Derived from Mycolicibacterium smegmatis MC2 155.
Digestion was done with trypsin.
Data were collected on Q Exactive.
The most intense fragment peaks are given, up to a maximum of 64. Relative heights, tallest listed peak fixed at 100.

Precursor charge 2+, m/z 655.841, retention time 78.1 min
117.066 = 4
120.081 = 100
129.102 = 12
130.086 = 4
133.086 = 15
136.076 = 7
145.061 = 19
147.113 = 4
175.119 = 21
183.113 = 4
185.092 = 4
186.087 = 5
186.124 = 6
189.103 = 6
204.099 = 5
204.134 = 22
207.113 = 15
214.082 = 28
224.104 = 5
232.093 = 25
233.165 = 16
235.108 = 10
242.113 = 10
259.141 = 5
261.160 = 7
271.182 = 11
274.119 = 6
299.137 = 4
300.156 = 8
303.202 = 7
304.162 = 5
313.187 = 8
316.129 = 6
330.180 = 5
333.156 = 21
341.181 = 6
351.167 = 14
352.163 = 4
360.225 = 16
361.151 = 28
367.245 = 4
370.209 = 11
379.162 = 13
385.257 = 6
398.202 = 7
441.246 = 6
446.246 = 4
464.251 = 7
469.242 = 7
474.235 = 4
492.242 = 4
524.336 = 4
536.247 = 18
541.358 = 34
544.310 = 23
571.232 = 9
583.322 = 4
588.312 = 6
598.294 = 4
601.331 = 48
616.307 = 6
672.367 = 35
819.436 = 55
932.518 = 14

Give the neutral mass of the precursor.
1309.667 Da, which is the difference m/z − 1.00728 multiplied by 2.

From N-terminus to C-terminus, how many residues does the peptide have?
The peptide is 14 residues long.

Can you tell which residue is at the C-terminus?
Residue: lysine (K).

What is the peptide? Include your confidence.
SGSFIFAGPSGVGK
Match confidence: near certain

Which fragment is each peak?
120.08 imm F; 819.44 y9; 601.33 y7; 672.37 y8; 214.08 b3-18; 361.15 b4-18; 232.09 b3; 544.31 y6; 204.13 y2; 145.06 b2; 360.23 y4; 233.17 int(FI-28); 207.11 int(SF-28); 351.17 a4; 932.52 y10; 379.16 b4; 129.10 y1-18; 235.11 int(SF); 242.11 int(GPS); 398.20 int(PSGVG); 261.16 int(FI); 303.20 y3; 464.25 a5; 341.18 int(PSGV); 186.12 y2-18; 224.10 int(GPS-18); 204.10 a3; 583.32 y7-18; 185.09 int(PS); 147.11 y1; 492.24 b5; 130.09 y1-17; 299.14 int(GPSG); 474.24 b5-18; 117.07 a2